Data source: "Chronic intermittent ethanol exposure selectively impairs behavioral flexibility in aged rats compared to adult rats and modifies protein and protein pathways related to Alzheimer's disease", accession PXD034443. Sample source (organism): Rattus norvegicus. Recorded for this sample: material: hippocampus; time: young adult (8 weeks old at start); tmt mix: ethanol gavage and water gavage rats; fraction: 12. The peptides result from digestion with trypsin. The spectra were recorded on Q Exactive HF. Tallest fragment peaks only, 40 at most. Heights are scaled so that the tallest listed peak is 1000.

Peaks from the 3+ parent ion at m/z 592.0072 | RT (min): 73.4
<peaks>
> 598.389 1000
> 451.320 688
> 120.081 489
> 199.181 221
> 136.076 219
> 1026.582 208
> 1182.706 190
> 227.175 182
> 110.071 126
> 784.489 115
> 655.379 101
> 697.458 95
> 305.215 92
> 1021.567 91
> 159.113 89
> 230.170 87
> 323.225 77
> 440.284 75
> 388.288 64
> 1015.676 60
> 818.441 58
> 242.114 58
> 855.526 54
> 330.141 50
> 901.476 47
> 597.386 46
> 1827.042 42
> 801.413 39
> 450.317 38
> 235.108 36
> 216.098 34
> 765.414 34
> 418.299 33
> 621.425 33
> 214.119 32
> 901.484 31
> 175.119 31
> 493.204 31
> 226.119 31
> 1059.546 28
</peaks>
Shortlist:
#1 ILVNSQYTASVFK(+304.21) (confidence 99%)
Chemical formula: C76[13C]7H133N17[15N]2O23 | Theoretical neutral mass: 1772.9997 Da | Intensity explained: 73% | Bond coverage: 9 of 12 | Source protein: Alpha-1,3/1,6-mannosyltransferase ALG2 (Alg2, A6KJG8) | Location: 173-185 | Protein's organism: Rattus norvegicus
Ion assignments:
immonium F	120.081
immonium Y	136.076
a2	199.181
internal VN	214.119
internal SQ	216.098
b2	227.175
cleaved tag	305.215
internal NSQ	330.141
b4	440.284
y1	451.320
internal NSQY	493.204
y2	598.389
b6	655.379
y3	697.458
y11-18^2	765.414
y4	784.489
b7-17	801.413
b7	818.441
y5	855.526
b8-18	901.476
b10-18	1059.546